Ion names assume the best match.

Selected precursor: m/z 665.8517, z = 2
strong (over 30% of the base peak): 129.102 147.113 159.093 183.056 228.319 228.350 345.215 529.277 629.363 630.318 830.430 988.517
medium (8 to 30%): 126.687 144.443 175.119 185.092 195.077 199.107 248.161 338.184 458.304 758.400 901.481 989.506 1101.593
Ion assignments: 175.119 = y1, 529.277 = y4, 630.318 = y5, 830.430 = y7, 901.481 = y8, 988.517 = y9, 1101.593 = y10
Interpretation: QTLSASITPEQR, high
Modified residues: none; Bonds covered: 7 of 11

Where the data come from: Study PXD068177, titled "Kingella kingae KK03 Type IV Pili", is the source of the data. Species: Kingella kingae PYKK081. Sample conditions: strain: KK03; genotype: wild type; material: purified type IV pili; medium: chocolate agar. Digestion protease: trypsin. Which instrument? Orbitrap Exploris 480.